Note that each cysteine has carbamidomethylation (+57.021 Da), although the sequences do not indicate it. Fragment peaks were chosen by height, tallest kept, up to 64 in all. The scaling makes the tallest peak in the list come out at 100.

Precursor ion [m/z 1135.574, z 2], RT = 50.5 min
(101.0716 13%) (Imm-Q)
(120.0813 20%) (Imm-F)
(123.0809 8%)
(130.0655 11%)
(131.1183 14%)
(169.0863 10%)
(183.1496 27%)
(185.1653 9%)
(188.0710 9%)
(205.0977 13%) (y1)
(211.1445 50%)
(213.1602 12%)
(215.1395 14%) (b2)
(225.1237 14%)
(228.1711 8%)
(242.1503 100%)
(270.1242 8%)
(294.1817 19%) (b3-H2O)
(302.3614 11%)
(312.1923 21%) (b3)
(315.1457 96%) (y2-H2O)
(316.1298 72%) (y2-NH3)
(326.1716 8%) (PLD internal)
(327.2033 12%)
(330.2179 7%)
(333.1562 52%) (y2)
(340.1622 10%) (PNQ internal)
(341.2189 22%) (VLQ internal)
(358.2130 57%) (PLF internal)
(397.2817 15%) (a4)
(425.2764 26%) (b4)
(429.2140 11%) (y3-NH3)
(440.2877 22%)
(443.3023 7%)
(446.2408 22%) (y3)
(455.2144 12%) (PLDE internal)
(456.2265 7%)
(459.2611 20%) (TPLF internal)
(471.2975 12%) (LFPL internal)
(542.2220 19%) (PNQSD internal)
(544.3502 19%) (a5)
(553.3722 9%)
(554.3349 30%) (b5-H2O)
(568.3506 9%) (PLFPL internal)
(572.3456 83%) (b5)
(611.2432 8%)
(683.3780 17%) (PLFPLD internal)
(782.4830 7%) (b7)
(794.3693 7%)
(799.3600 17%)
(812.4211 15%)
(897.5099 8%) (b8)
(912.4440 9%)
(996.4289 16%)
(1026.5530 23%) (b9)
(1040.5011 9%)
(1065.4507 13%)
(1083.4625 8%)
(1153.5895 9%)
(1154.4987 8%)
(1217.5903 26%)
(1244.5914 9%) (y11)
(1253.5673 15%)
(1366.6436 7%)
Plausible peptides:
#1 ITPLFPLDEPNQSDSAVLQW, probability 0.99
PTMs: none | Monoisotopic mass: 2269.1267 Da | Share of listed intensity explained: 59% | Bonds covered: 10 of 19 | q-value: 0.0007 | Peptide ends: one end was not made by the enzyme | Order not shown by the fragments: I1-T2, P6-L7, P10-V17

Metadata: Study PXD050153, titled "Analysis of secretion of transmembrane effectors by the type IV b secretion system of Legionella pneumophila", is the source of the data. Organism: Legionella pneumophila. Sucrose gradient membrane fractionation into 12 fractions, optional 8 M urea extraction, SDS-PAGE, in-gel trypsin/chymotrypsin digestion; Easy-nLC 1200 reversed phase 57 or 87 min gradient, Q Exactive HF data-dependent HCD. The digest was prepared with trypsin. How were the ions fragmented? By HCD.